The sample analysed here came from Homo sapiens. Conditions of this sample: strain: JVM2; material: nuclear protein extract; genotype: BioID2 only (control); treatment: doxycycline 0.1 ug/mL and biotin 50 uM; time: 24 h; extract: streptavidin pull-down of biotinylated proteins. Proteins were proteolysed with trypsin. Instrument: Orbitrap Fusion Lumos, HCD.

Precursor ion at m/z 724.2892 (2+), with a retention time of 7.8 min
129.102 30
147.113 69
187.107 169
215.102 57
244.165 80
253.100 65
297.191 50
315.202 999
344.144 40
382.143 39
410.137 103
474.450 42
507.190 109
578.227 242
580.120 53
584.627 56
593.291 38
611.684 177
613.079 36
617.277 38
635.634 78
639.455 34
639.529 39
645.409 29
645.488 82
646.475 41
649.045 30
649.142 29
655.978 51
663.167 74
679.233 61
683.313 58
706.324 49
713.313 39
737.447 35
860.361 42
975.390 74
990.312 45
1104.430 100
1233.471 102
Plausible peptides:
1) DVEEDNEEEDPK, 0.99
PTMs: none
Precursor mass error: +0.3 ppm
Matched intensity: 22%
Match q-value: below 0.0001
Protein: Lethal(3)malignant brain tumor-like protein 3 (L3MBTL3, Q96JM7)
Neutral mass: 1446.564 Da
Annotated peaks: 187.107 a_2; 1233.471 y_10; 1104.430 y_9; 244.165 y_2; 975.390 y_8; 147.113 y_1; 215.102 b_2; 860.361 y_7; 344.144 b_3; 617.277 y_5; 129.102 y_1-18